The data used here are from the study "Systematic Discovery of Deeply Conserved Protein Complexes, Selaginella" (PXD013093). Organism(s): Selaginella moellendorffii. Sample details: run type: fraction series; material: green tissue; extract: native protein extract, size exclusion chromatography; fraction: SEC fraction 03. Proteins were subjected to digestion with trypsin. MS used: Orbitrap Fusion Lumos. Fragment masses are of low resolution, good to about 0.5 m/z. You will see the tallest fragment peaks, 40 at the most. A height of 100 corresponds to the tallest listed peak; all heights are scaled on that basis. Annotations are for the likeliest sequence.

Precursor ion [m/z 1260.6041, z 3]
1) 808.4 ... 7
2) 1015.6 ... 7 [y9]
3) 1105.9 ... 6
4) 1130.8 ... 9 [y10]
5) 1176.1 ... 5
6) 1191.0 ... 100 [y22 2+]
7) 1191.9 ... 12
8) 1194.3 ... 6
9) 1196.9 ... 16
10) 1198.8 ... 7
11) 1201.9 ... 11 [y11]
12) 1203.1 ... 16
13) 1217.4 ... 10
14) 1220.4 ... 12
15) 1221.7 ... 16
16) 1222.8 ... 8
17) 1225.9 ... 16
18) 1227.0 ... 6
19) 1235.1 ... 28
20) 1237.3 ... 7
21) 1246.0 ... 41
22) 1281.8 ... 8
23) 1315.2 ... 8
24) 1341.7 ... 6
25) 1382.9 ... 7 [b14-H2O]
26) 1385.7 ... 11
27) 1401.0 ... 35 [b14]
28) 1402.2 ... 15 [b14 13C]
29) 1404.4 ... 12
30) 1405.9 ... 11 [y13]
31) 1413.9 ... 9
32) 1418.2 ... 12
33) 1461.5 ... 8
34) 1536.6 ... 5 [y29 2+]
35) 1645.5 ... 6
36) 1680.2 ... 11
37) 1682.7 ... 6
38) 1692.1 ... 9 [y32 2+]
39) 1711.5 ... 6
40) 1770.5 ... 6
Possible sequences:
#1 INGLPDVGEGGDLYPGGQYFDPLGFADDPETLAELK - 90%
Formula: C171H251N39O58
Monoisotopic mass: 3778.7890 Da
Error: +0.4 ppm
Intensity explained: 39%
Bonds covered: 7 of 35
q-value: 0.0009
Stretches of unproven order: I1-L4, P5-V7, G8-Y14, P15-L23, G24-F25, D28-K36